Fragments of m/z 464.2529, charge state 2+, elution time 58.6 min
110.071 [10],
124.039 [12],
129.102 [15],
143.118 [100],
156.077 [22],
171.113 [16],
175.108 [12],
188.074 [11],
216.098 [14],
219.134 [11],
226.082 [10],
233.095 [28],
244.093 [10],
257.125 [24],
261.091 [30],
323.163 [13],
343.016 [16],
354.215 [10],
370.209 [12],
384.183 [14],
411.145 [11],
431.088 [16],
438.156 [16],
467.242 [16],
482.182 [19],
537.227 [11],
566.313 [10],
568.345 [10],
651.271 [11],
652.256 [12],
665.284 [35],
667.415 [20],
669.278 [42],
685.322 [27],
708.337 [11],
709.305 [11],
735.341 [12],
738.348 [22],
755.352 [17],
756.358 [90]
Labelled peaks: {"156.077": "y1 +H", "257.125": "y2 +T", "370.209": "y3 +I", "568.345": "y5 +VV", "667.415": "y6 +V", "261.091": "b2 +ME", "233.095": "a2", "110.071": "Imm-H"}
Interpretation: MEVVVITH, probability 99%
Chemical formula: C41H70N10O12S | Calculated mass: 926.4895 Da | Intensity explained: 19% | Backbone bonds with an ion: 5 of 7 | Source protein: Transformation/transcription domain-associated protein (TRRAP, Q9Y4A5) | Position in protein: 1475-1482 | Taxon: Homo sapiens

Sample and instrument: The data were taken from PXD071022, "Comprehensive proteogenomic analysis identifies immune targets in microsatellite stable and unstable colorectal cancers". The sample was prepared from Homo sapiens. Experimental condition: material: primary tumor tissue (rectum); clinical group: rectum adenocarcinoma; extract: HLA class I peptides (W6/32 immunoprecipitation). The peptides were analyzed without enzymatic digestion. Acquisition was done on Orbitrap Ascend.